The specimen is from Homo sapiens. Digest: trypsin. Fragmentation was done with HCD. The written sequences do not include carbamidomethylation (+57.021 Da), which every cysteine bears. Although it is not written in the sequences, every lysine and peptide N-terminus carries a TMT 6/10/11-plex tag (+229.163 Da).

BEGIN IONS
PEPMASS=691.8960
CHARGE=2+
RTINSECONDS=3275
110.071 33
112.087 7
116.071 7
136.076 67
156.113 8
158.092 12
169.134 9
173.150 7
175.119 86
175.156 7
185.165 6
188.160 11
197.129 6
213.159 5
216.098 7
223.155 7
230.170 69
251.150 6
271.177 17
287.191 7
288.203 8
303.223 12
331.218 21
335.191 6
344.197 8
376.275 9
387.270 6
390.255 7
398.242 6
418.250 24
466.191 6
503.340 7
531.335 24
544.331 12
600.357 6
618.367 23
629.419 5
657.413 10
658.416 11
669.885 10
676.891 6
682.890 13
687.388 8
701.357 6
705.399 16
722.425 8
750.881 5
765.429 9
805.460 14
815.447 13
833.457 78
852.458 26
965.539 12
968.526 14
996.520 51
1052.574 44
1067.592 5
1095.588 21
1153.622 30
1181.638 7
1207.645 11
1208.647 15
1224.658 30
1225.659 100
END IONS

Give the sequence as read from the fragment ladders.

The precursor appears at m/z 691.8960 with charge 2+; its neutral mass is 1381.777 Da.

With water plus a proton (19.018) as the starting point, the y ladder from the C-terminus reads:
y1 175.119: +156.101 = R
y2 288.203: +113.084 = L/I
y3 387.270: +99.067 = V
y? 765.429: +378.159 = residues not identified by this step
y? 852.458: +87.029 = S
y? 965.539: +113.081 = L/I
y? 1052.574: +87.035 = S
Intact peptide (MH+) less the final y ion: 330.21 = T with the terminal +229.16

b series, N-terminal end first, starting from the mass of a proton (1.007):
b1 331.218: +330.211 = T with the terminal +229.16
b2 418.250: +87.032 = S
b3 531.335: +113.085 = L/I
b4 618.367: +87.032 = S
b5 705.399: +87.032 = S
b6 833.457: +128.058 = Q
b7 996.520: +163.063 = Y
b8 1095.588: +99.068 = V
Final b -> MH+ less water: 269.19 = a gap, perhaps L/I + R

The peptide matched here is TSISSQYVIR; its mass is calculated as 1381.777 Da. The steps do not tell L from I, so the letters chosen there are not shown by the ladders.

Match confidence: confident
Assigned peaks: Imm-R-NH3 = 112.087; Imm-Y = 136.076; y1-NH3 = 158.092; y1 = 175.119; internal-VI-CO = 185.165; internal-VI = 213.159; internal-SQ = 216.098; tag ion = 230.170; y2-NH3 = 271.177; y2 = 288.203; a1 = 303.223; b1 = 331.218; y3 = 387.270; a2 = 390.255; b2 = 418.250; internal-SSQY = 466.191; a3 = 503.340; b3 = 531.335; b4-H2O = 600.357; b4 = 618.367; parent-H2O²⁺ = 682.890; b5-H2O = 687.388; b5 = 705.399; y6 = 765.429; a6 = 805.460; b6-H2O = 815.447; b6 = 833.457; y7 = 852.458; y8 = 965.539; a7 = 968.526; b7 = 996.520; y9 = 1052.574; a8 = 1067.592; b8 = 1095.588